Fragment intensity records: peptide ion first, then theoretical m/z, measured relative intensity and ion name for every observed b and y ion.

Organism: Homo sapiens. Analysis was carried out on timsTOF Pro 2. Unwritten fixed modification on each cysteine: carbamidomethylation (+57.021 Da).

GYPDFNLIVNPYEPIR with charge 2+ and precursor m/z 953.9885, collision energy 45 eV
385.256 292 y3
433.172 367 b4
694.283 409 b6
774.414 999 y6
807.367 388 b7
888.457 739 y7
920.451 266 b8
987.526 351 y8
1019.520 420 b9
1100.610 436 y9
1213.694 377 y10
1230.615 298 b11

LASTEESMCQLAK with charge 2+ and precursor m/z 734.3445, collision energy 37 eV
459.293 533 y4
502.251 236 b5
619.323 864 y5
718.325 378 b7
750.364 628 y6
837.396 999 y7
966.438 722 y8
1095.481 547 y9
1137.455 61 b10
1196.529 439 y10
1283.561 729 y11

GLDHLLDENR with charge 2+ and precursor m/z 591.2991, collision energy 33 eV
289.162 821 y2
418.204 570 y3
423.199 999 b4
533.231 851 y4
646.315 377 y5
759.400 525 y6
764.394 755 b7
896.458 555 y7
1011.485 266 y8

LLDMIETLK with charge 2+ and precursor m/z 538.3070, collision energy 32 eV
361.245 999 y3
473.243 794 b4
603.371 966 y5
734.412 549 y6
849.439 679 y7
962.523 590 y8

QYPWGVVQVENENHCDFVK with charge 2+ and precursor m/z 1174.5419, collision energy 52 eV
393.250 596 y3
731.351 519 b6
830.420 480 b7
919.409 999 y7
958.478 720 b8
1162.495 672 y9
1291.537 519 y10
1518.664 692 y12
1617.733 173 y13

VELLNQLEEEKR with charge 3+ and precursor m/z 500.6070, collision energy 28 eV
303.214 504 y2
523.267 999 y8++
561.299 445 y4
636.351 643 y10++
690.342 114 y5
697.388 252 b6
803.426 163 y6
931.484 509 y7
1045.527 178 y8
1158.611 178 y9

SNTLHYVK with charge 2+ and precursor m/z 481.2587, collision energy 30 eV
409.245 621 y3
546.303 999 y4
553.273 927 b5
659.388 891 y5
716.336 369 b6
760.435 819 y6
874.478 531 y7